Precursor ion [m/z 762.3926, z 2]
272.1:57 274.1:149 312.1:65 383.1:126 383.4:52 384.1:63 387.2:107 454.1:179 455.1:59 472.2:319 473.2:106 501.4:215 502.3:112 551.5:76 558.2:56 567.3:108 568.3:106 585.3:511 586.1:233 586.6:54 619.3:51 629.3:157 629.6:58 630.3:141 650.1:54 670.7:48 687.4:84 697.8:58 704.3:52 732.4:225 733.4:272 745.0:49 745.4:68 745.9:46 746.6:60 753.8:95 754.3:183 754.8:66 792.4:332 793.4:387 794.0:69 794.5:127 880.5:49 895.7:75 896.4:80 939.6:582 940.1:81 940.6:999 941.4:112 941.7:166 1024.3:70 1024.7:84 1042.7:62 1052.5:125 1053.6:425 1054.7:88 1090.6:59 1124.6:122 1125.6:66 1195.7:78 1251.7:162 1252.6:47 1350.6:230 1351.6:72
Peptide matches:
- EAEAAIFYQNLVR - 99%
Mods: none; Formula: C69H106N18O21; Mass error: -4.8 ppm; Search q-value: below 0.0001; Species: Prymnesium parvum; Measured neutral mass: 1522.771 Da
Peak labels:
274.1 → y2
312.1 → b3-H2O
383.1 → b4-H2O
387.2 → y3
454.1 → b5-H2O
455.1 → b5-H2O iso1
472.2 → b5
473.2 → b5 iso1
501.4 → y4
567.3 → b6-H2O
585.3 → b6
586.1 → b6 iso1
629.3 → y5
697.8 → y12++
732.4 → b7
792.4 → y6
939.6 → y7
1052.5 → y8

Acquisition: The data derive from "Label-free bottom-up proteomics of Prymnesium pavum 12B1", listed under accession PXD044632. The sample was obtained from Prymnesium parvum. Conditions of this sample: strain: 12B1; material: lyophilized cell pellet; extract: tryptic peptides (urea/SDS lysate). Enzymatic digestion was performed using trypsin. Which instrument and fragmentation? Orbitrap Fusion and CID. Fragments were measured at unit resolution, so match them within 0.5 m/z.